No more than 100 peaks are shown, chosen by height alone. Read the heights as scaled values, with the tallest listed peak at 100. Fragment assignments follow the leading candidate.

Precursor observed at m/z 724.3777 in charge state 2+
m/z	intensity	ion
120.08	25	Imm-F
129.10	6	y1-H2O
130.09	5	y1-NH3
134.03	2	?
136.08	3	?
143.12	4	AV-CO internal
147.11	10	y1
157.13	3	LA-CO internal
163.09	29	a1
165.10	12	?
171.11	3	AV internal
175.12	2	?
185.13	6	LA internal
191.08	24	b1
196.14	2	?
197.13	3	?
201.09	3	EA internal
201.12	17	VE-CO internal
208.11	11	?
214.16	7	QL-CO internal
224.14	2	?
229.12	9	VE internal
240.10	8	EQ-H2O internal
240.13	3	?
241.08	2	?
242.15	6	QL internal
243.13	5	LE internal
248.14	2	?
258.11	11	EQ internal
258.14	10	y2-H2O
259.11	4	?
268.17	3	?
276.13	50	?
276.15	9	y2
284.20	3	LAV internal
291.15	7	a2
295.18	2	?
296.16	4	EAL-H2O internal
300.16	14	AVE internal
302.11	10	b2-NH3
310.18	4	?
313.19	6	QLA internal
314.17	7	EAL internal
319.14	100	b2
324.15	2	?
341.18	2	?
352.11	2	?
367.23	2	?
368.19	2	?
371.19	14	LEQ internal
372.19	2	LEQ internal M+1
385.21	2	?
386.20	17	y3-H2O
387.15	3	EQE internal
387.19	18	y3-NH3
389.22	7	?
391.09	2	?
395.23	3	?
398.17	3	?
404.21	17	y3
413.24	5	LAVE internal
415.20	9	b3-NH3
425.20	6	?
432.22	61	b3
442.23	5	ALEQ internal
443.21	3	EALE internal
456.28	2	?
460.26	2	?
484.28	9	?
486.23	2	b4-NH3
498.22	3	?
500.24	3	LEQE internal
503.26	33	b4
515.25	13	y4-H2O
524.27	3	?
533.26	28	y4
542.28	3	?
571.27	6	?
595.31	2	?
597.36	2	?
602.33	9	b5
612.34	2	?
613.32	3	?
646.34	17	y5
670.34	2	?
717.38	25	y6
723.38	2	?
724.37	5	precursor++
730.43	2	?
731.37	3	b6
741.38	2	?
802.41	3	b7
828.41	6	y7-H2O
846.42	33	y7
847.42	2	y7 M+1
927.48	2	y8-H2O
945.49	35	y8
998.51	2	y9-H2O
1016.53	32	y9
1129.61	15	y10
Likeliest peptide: (carb)-FQLAVEALEQEK
Posterior probability: 0.99
Next best: none close
PTMs: carbamylation on the N-terminus
Calculated mass: 1446.7355 Da
Intensity explained: 81%
From protein: Nestin (NES, P48681)
Measured neutral mass: 1446.741 Da
Residues whose order the peaks leave open: none

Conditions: Species sampled: Homo sapiens. Recorded for this sample: clinical group: histologically normal; time: fetal; material: brain; extract: basic reversed-phase peptide fractionation; method: basic reversed-phase fractionation, LTQ Orbitrap Elite; fraction: 08. Protease: trypsin. The technique used to fragment the peptides was HCD.